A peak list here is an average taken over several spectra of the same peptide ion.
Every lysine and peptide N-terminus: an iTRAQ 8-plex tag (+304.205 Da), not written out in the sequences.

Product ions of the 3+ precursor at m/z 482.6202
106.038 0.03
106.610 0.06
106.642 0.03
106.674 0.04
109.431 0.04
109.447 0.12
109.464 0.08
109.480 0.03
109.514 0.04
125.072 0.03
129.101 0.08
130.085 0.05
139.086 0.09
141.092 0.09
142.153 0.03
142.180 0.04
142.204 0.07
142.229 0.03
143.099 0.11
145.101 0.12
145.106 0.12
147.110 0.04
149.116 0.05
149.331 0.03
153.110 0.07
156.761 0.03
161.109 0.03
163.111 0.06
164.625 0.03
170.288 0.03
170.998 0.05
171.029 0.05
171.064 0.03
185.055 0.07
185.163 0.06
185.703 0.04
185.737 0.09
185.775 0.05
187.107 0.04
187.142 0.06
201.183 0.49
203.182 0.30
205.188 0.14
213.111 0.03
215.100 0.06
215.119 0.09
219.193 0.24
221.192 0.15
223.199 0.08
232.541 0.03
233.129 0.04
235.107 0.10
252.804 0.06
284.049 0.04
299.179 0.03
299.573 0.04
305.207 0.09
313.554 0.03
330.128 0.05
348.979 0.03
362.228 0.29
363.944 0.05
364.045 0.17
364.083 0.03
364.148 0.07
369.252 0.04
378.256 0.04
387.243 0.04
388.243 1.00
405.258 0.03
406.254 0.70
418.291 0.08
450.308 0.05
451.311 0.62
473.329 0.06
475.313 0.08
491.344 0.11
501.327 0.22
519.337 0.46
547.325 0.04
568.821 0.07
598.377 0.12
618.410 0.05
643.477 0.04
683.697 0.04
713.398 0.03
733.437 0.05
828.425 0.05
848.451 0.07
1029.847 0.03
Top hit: TIVDDFK (0.99)
Theoretical neutral mass: 1444.8387 Da
Matched intensity: 29%
Cleavages seen: 6 of 6
Stretches of unproven order: none
Peak identities: whole tag 305.21, int. VDD 330.13, a1 378.26, b1 406.25, y1 451.31, a2 491.34, b2-H2O 501.33, b2 519.34, y2 598.38, b3 618.41, y3 713.40, b4 733.44, y4 828.43, b5 848.45

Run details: Organism of origin: Arabidopsis thaliana. Fragmentation technique: HCD.